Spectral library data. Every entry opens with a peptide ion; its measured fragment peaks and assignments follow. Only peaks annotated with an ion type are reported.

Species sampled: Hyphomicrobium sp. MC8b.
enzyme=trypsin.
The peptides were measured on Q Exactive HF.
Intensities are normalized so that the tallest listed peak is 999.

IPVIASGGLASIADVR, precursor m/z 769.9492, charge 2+
<peaks>
157.1333	26 IA-28 internal
158.0923	26 y1-17
159.0766	21 AS internal
169.1332	372 PV-28 internal
171.1128	19 GL internal
173.1280	22 SI-28 internal
175.1187	194 y1
183.1486	245 a2
185.1286	42 IA internal
185.1649	53 VI-28 internal
197.1281	552 PV internal
201.1231	25 SI internal
211.1437	487 b2
213.1591	25 VI internal
228.1341	23 GGL internal
257.1610	22 y2-17
274.1865	999 y2
282.2164	21 a3
292.2011	50 b3-18
310.2117	612 b3
329.1815	17 IASG internal
381.2488	156 PVIA internal
389.2127	18 y3
395.2986	112 a4
423.2989	80 b4
460.2532	18 y4
466.3354	20 a5
494.3337	21 b5
660.3653	75 y6
731.4019	140 y7
844.4818	61 y8
901.5109	111 y9
958.5321	324 y10
1027.5415	20 y11-18
1045.5612	550 y11
1098.5919	44 y12-18
1116.5996	782 y12
1229.6815	417 y13
1328.7527	203 y14
</peaks>
Reliability: confident